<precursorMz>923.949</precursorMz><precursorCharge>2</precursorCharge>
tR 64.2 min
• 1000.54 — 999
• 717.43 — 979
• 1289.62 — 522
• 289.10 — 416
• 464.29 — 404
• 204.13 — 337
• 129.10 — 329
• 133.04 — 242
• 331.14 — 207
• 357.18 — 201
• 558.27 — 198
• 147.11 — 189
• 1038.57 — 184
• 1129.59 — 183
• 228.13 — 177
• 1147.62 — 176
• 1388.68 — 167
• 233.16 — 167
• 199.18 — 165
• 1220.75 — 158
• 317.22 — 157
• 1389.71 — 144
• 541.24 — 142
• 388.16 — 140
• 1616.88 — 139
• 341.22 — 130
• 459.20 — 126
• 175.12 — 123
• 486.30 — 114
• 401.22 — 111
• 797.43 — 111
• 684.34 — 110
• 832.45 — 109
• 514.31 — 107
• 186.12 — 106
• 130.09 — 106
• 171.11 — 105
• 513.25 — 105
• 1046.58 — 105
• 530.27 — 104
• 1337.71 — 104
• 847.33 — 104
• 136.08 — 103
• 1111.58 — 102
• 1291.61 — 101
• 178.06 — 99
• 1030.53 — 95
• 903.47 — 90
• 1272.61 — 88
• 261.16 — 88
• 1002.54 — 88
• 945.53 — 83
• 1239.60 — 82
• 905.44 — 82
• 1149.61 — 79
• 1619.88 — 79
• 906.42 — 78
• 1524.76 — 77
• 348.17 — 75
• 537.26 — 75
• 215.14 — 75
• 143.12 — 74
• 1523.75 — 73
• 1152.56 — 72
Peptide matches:
- GLC(+57.02)QVC(+57.02)EPGEPGVFIGK, firm
Monoisotopic mass: 1845.8753 Da
Share of listed intensity explained: 64%
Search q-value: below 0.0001
Neutral mass: 1845.883 Da
Matched peaks:
147.11	y1
204.13	y2
317.22	y3
464.29	y4
717.43	y7
1000.54	y10
1129.59	y11
1289.62	y12
1388.68	y13
171.11	b2
331.14	b3
459.20	b4
558.27	b5
129.10	y1-18
130.09	y1-17
186.12	y2-18
1111.58	y11-18
541.24	b5-17
143.12	a2
530.27	a5
228.13	internal QV
233.16	internal FI-28
261.16	internal FI
289.10	internal C(+57.02)Q
388.16	internal C(+57.02)QV
401.22	internal PGVF
537.26	internal PGEPGV
133.04	imm(C(cam))

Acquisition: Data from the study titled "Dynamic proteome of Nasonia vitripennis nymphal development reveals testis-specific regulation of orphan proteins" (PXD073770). The sample under study is from Nasonia vitripennis. The sample was digested using trypsin. Which instrument? Q Exactive HF.